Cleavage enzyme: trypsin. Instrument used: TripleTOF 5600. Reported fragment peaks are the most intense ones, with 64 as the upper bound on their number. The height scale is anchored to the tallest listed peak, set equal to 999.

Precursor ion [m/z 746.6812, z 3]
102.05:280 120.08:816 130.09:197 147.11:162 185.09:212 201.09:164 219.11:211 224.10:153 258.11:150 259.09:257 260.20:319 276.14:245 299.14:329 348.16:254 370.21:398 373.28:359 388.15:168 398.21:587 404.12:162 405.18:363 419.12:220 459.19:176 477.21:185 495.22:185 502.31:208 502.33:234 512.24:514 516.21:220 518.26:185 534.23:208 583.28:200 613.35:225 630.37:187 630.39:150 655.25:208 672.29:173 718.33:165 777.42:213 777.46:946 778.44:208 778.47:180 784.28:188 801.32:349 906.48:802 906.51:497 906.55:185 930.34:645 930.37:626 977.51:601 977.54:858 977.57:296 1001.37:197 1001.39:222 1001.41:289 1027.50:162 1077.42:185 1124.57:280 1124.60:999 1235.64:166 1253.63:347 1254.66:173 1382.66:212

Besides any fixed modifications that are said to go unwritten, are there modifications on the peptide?
Yes, record acetylation on the N-terminus and carbamidomethylation on C9.

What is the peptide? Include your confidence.
(+42.01)-AAPSGGVNC(+57.02)EEFAEFQELLK - confident

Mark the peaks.
imm E (102.05) | imm F (120.08) | y1-NH3 (130.09) | b2 (185.09) | y2 (260.20) | int. EFA (348.16) | y3 (373.28) | int. PSGGV (398.21) | int. EFQ (405.18) | y4 (502.33) | y5-NH3 (613.35) | y5 (630.39) | y6 (777.46) | y7 (906.51) | y8 (977.54) | y18++ (1027.50) | y9 (1124.60) | y10-H2O (1235.64) | y10 (1253.63) | y11 (1382.66)

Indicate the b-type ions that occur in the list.
b2.